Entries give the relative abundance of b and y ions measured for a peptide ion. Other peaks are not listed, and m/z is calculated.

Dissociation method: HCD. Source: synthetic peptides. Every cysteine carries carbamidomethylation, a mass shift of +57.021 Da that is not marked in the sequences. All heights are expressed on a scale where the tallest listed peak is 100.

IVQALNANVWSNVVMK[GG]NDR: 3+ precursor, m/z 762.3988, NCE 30
175.119 15 y(1)
213.160 36 b(2)
290.146 6 y(2)
323.667 3 y(4)++
341.218 45 b(3)
389.187 5 y(5)++
404.189 23 y(3)
412.255 33 b(4)
438.721 9 y(6)++
488.256 3 y(7)++
525.340 7 b(5)
588.793 4 y(9)++
646.327 27 y(4)
681.833 15 y(10)++
710.420 7 b(7)
731.367 4 y(11)++
777.367 67 y(5)
788.388 7 y(12)++
823.907 11 y(13)++
876.436 100 y(6)
880.928 9 y(14)++
923.531 16 b(9)
937.471 11 y(15)++
972.989 11 y(16)++
975.504 22 y(7)
1037.018 11 y(17)++
1089.547 25 y(8)
1109.610 5 b(10)
1176.579 56 y(9)
1362.658 48 y(10)
1461.727 8 y(11)
1575.770 6 y(12)
1760.850 4 y(14)

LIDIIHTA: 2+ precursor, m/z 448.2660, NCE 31
191.103 9 y(2)
227.175 25 b(2)
328.162 100 y(3)
342.202 25 b(3)
441.246 18 y(4)
554.330 13 y(5)
669.357 72 y(6)
782.441 17 y(7)

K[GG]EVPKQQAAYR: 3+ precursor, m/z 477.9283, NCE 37
175.119 18 y(1)
338.182 12 y(2)
368.690 1 y(6)++
372.188 6 b(2)
409.219 28 y(3)
412.735 1 b(6)++
432.738 19 y(7)++
471.256 18 b(3)
480.257 57 y(4)
481.264 100 y(8)++
530.799 16 y(9)++
568.309 1 b(4)
595.320 4 y(10)++
608.315 57 y(5)
736.374 57 y(6)
864.469 15 y(7)
961.521 34 y(8)
1060.590 2 y(9)
1189.632 1 y(10)

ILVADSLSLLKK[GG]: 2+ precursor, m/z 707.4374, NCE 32
227.175 100 b(2)
261.156 19 y(1)
326.244 24 b(3)
389.251 51 y(2)
397.281 3 b(4)
502.335 28 y(3)
512.308 4 b(5)
599.340 5 b(6)
615.419 13 y(4)
702.451 43 y(5)
799.456 5 b(8)
815.535 15 y(6)
902.567 29 y(7)
1017.594 49 y(8)
1088.631 79 y(9)
1187.699 59 y(10)
1300.783 6 y(11)

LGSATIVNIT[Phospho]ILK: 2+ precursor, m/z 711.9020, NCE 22
147.113 11 y(1)
258.145 10 b(3)
260.197 10 y(2)
329.182 11 b(4)
430.230 19 b(5)
543.314 29 b(6)
547.815 6 y(9)++
554.295 12 y(4)
626.849 11 y(11)++
642.382 16 b(7)
655.360 9 y(12)++
667.379 11 y(5)
781.422 40 y(6)
869.509 16 b(9)
880.490 100 y(7)
993.574 41 y(8)
1094.622 54 y(9)